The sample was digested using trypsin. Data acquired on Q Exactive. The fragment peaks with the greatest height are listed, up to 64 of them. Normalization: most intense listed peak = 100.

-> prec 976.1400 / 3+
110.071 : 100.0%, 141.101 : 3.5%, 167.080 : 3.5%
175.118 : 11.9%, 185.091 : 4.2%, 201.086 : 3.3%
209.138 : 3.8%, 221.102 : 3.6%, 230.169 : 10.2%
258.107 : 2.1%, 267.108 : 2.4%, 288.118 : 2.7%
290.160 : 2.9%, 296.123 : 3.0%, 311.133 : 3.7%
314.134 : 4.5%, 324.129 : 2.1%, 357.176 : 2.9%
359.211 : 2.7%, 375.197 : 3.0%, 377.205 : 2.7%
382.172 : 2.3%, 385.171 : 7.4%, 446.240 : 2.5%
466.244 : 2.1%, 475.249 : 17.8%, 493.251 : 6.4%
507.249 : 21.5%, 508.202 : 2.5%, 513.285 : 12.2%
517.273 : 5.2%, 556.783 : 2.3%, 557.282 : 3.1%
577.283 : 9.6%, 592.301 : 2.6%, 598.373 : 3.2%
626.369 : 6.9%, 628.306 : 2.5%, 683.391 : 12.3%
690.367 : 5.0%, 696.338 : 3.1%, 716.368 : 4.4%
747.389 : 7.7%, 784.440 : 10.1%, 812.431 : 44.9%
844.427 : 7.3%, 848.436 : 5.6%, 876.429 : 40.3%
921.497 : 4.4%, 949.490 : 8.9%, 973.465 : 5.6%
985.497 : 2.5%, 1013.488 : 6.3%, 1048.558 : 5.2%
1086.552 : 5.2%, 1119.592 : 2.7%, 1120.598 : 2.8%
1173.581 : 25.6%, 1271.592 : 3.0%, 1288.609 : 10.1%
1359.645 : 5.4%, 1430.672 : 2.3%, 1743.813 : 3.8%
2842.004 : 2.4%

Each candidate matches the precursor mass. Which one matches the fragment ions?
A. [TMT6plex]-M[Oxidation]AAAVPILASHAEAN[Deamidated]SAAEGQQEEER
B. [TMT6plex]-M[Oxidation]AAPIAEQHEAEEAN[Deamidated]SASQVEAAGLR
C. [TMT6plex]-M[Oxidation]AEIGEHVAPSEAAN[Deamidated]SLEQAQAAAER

Result: C, [TMT6plex]-M[Oxidation]AEIGEHVAPSEAAN[Deamidated]SLEQAQAAAER.

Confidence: 99%
Assignments: 110.071: imm(H); 167.080: PS-H2O internal; 175.118: y1; 185.091: PS internal; 201.086: AE internal; 230.169: tag ion; 258.107: EQ internal; 267.108: EH internal; 288.118: SEA internal; 296.123: PSE-H2O internal; 314.134: PSE internal; 324.129: GEH internal; 375.197: y3; 377.205: b1; 385.171: APSE internal; 446.240: y4; 507.249: b7^2; 513.285: b3-CH4SO; 517.273: y5; 556.783: b8^2; 557.282: b8^2 iso1; 577.283: b3; 592.301: b9^2; 626.369: b4-CH4SO; 628.306: y6-NH3; 683.391: b5-CH4SO; 690.367: b4; 716.368: y7; 747.389: b5; 812.431: b6-CH4SO; 844.427: y8; 848.436: a6; 876.429: b6; 949.490: b7-CH4SO; 973.465: y9; 985.497: a7; 1013.488: b7; 1048.558: b8-CH4SO; 1086.552: y10; 1119.592: b9-CH4SO; 1120.598: b9-CH4SO iso1; 1173.581: y11; 1271.592: y12-NH3; 1288.609: y12; 1359.645: y13; 1430.672: y14; 1743.813: y17